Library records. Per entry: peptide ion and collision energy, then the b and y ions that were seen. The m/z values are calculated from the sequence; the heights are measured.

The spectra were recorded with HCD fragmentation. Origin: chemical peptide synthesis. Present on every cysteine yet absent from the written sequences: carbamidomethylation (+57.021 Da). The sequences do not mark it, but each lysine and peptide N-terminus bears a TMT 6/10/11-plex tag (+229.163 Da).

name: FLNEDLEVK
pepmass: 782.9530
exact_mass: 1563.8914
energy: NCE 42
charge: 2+
data:
  377.239: 100  # b1
  848.435: 74  # b5
  376.276: 70  # y1
  475.344: 45  # y2
  604.366: 39  # b3
  717.471: 37  # y4
  490.323: 34  # b2
  1090.562: 26  # b7
  961.519: 22  # b6
  733.408: 19  # b4
  832.498: 8  # y5
  1188.667: 8  # y8
  1075.583: 7  # y7

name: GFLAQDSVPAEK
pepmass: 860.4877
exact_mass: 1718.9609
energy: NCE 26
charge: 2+
data:
  673.408: 100  # y4
  1047.567: 51  # b8
  861.467: 49  # b6
  859.509: 45  # y6
  376.276: 27  # y1
  547.344: 22  # b3
  618.381: 20  # b4
  948.499: 18  # b7
  434.260: 15  # b2
  746.440: 14  # b5
  1173.631: 14  # y9
  974.536: 13  # y7
  1102.594: 12  # y8
  1344.700: 9  # b11
  505.318: 8  # y2
  772.477: 7  # y5
  1286.715: 6  # y10
  287.192: 5  # b1
  576.355: 3  # y3
  1215.657: 3  # b10
  1433.784: 2  # y11

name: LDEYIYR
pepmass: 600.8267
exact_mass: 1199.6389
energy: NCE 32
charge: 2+
data:
  750.387: 100  # b4
  175.119: 98  # y1
  863.471: 96  # b5
  743.372: 73  # y5
  458.281: 62  # b2
  587.324: 49  # b3
  1026.535: 35  # b6
  858.399: 33  # y6
  614.330: 31  # y4
  343.254: 26  # b1
  338.182: 11  # y2
  451.266: 5  # y3

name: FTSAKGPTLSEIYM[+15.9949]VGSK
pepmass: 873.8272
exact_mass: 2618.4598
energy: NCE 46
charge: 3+
data:
  520.329: 100  # y3
  376.276: 85  # y1
  789.451: 60  # b11^2
  624.871: 55  # b8^2
  377.239: 54  # b1
  565.318: 48  # b3
  619.398: 44  # y4
  724.929: 37  # b10^2
  463.308: 35  # y2
  478.286: 34  # b2
  636.355: 34  # b4
  525.821: 26  # b6^2
  497.310: 25  # b5^2
  681.413: 24  # b9^2
  1050.635: 7  # b6
  574.347: 5  # b7^2
  845.993: 5  # b12^2

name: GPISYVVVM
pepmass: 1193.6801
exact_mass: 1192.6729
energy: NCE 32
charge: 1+
data:
  846.492: 100  # b6
  945.561: 93  # b7
  747.424: 73  # b5
  1044.629: 42  # b8
  584.361: 37  # b4
  497.328: 21  # b3
  287.192: 8  # b1
  384.244: 3  # b2

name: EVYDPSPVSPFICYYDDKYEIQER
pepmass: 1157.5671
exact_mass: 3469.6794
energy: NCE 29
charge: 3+
data:
  736.371: 100  # b4
  1368.165: 73  # y20^2
  597.838: 30  # y7^2
  655.351: 22  # y8^2
  920.456: 18  # b6
  1134.546: 17  # y15^2
  1276.122: 16  # y18^2
  359.213: 15  # b1
  458.281: 15  # b2
  621.345: 10  # b3
  1116.578: 10  # b8
  1178.062: 10  # y16^2
  1203.609: 10  # b9
  175.119: 9  # y1
  1194.668: 7  # y7
  545.304: 6  # y4
  955.943: 6  # y12^2
  1309.695: 6  # y8
  1587.785: 6  # y10
  1463.698: 5  # b20^2
  1507.210: 5  # y22^2
  1319.638: 4  # y19^2
  1424.722: 4  # y9
  1556.744: 4  # y23^2
  1648.791: 4  # b23^2
  1910.879: 4  # y12
  432.220: 3  # y3
  794.396: 3  # y10^2
  875.928: 3  # y11^2
  1012.485: 3  # y13^2
  1750.849: 3  # y11
  674.347: 2  # y5
  712.865: 2  # y9^2
  833.424: 2  # b5
  837.410: 2  # y6
  1227.596: 2  # y17^2
  1317.646: 2  # b18^2
  1447.731: 2  # b11
  1560.815: 2  # b12
  304.162: 1  # y2
  1399.177: 1  # b19^2

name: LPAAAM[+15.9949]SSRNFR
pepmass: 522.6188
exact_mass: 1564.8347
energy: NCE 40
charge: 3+
data:
  343.254: 100  # b1
  582.381: 78  # b4
  511.344: 66  # b3
  175.119: 48  # y1
  653.418: 37  # b5
  340.185: 32  # y5^2
  383.701: 18  # y6^2
  436.230: 18  # y3
  322.187: 11  # y2
  296.669: 9  # y4^2
  612.301: 8  # y11^2
  440.307: 6  # b2
  766.395: 5  # y6
  528.256: 3  # y9^2
  565.813: 3  # b9^2
  679.363: 3  # y5
  622.835: 2  # b10^2
  696.369: 2  # b11^2